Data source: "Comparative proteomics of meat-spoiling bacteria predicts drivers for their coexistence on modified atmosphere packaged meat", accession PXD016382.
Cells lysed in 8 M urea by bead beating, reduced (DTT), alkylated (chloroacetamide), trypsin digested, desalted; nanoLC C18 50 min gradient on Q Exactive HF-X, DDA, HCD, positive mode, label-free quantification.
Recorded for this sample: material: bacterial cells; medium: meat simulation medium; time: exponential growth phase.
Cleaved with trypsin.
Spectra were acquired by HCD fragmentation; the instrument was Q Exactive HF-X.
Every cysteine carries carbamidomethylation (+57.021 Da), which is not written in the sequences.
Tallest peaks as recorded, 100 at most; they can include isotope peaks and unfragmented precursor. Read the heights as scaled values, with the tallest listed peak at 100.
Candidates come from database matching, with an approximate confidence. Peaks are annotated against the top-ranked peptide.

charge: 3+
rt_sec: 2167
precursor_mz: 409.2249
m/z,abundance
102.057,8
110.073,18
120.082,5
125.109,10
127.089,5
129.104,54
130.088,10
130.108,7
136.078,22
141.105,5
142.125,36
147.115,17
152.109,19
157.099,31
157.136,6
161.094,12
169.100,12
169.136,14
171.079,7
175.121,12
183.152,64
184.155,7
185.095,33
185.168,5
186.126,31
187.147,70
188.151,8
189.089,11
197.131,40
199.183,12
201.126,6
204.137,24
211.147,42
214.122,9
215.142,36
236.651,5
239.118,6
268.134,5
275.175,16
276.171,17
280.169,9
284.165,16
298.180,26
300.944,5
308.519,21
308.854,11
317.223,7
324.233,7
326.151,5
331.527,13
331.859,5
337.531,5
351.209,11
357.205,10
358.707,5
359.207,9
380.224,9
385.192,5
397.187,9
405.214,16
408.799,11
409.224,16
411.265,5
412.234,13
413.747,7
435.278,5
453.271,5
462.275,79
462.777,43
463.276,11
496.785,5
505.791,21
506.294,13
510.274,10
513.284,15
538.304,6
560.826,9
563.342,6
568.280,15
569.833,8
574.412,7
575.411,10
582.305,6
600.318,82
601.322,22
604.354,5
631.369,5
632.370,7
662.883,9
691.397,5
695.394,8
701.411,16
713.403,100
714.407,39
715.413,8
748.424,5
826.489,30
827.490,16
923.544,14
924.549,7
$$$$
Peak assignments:
- 102.057: immonium E
- 136.078: immonium Y
- 175.121: y_1
- 276.171: y_2
- 405.214: y_3
- 409.224: p^3+
- 568.280: y_4
Sequences that fit:
1) KLSISEYETR, 90%
Chemical formula: C53H88N14O19
Bonds covered: 4 of 9
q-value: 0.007
Protein match: Hydroxymethylglutaryl-CoA synthase (RAK27_11100, A0AAW9K688)
Taxon: Carnobacterium maltaromaticum
Observed mass: 1224.653 Da
Probable co-eluting peptide: LTSPIISTHAGK (3+, m/z 408.91): y_1 147.115, y_2 204.137, b_2 215.142, y_3 275.175, y_4 412.234, y_5 513.284, y_6 600.318, y_7 713.403, y_8 826.489, y_9 923.544